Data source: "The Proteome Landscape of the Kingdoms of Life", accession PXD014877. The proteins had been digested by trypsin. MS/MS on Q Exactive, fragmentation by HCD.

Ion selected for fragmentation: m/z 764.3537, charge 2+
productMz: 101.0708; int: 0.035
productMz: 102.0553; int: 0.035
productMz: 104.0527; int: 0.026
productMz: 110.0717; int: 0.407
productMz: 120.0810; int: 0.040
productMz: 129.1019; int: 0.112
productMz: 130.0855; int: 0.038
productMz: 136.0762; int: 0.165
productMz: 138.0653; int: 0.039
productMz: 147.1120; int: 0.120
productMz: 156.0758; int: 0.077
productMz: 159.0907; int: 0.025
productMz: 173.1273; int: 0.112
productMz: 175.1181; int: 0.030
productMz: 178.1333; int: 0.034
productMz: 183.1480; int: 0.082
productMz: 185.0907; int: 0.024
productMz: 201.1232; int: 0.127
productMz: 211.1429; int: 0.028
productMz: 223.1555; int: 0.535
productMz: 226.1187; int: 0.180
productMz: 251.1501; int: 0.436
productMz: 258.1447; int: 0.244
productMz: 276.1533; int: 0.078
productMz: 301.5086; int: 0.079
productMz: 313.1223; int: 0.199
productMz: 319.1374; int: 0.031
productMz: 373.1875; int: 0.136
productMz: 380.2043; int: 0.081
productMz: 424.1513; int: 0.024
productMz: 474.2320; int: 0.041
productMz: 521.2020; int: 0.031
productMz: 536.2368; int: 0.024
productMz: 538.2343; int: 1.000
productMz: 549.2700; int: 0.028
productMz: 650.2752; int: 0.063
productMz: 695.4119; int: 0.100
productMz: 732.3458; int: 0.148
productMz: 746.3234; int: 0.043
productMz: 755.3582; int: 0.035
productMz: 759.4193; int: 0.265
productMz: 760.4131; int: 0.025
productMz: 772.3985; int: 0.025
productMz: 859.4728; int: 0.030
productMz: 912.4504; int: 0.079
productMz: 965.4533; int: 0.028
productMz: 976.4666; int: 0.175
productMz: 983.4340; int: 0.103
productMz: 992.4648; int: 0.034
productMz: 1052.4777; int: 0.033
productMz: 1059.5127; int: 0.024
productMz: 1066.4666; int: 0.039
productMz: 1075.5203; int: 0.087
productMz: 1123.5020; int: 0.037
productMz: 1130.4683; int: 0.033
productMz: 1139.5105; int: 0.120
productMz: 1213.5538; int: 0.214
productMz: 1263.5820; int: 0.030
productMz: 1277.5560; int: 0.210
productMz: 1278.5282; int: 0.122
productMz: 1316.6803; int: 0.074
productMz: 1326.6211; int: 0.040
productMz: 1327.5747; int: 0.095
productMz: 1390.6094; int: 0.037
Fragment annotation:
147.11	y1
276.15	y2
536.24	y4
650.28	y5
983.43	y8
1130.47	y9
1277.56	y10
251.15	b2
992.46	b8
1123.50	b9
129.10	y1-H2O
130.09	y1-NH3
258.14	y2-H2O
373.19	y6-H2O++
965.45	y8-H2O
1213.55	y10-CH4SO
380.20	b3-H2O
223.16	a2
732.35	precursor-CH4SO++
755.36	precursor-H2O++
102.06	imm E
104.05	imm M
110.07	imm H
120.08	imm F
136.08	imm Y
Potential peptides:
#1 HIFM[Oxidation]GYLNMEEK, probability 0.99
Modifications: oxidation on M4
Theoretical neutral mass: 1526.6898 Da
Error: +2.0 ppm
Cleavages seen: 8 of 11
Protein: Long-chain-fatty-acid--CoA ligase ACSBG2 (ACSBG2, Q5ZKR7)
Neutral mass: 1526.693 Da
Order taken from the database: H1-I2, G5-L7